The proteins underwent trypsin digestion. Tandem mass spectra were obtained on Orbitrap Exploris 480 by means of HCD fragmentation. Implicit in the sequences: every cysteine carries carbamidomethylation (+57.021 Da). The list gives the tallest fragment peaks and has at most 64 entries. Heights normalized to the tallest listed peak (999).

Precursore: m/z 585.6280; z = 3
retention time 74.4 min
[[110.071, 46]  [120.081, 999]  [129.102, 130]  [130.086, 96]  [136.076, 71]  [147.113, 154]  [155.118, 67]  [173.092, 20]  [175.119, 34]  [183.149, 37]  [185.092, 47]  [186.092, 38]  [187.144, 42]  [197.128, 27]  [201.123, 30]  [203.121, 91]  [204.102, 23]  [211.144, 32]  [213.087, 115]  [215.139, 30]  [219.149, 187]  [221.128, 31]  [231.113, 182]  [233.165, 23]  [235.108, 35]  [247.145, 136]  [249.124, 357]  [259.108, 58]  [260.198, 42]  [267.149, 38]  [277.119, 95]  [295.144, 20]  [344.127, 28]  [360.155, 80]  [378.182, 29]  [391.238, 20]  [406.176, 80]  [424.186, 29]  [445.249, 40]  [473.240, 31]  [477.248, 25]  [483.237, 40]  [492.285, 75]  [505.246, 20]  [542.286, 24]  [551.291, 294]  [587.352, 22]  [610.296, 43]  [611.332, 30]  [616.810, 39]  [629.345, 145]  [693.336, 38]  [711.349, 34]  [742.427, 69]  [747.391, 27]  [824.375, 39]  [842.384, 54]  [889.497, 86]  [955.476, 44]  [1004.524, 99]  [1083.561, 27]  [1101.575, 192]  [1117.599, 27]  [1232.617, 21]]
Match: EFFVMPDFIHTMIK [high, 99%]
Modified residues: none
Formula: C84H123N17O20S2
Calculated monoisotopic mass: 1753.8572 Da
Explained intensity: 79%
Bonds covered: 12 of 13
Neutral mass: 1753.862 Da
Residues whose order the peaks leave open: E1-F2
Labelled peaks: 110.071 is imm H | 120.081 is imm F | 129.102 is y1-H2O | 130.086 is y1-NH3 | 147.113 is y1 | 185.092 is PD-CO internal | 213.087 is PD internal | 219.149 is FV-CO internal | 247.145 is FV internal | 249.124 is a2 | 259.108 is b2-H2O | 260.198 is y2 | 267.149 is FF-CO internal | 277.119 is b2 | 295.144 is FF internal | 344.127 is MPD internal | 360.155 is PDF internal | 378.182 is FVM internal | 391.238 is y3 | 406.176 is b3-H2O | 424.186 is b3 | 445.249 is y7^2 | 473.240 is PDFI internal | 483.237 is IHTM internal | 492.285 is y4 | 505.246 is b4-H2O | 542.286 is y9-H2O^2 | 551.291 is y9^2 | 610.296 is PDFIH internal | 611.332 is y5-H2O | 616.810 is y10^2 | 629.345 is y5 | 711.349 is PDFIHT internal | 742.427 is y6 | 889.497 is y7 | 1004.524 is y8 | 1083.561 is y9-H2O | 1101.575 is y9 | 1232.617 is y10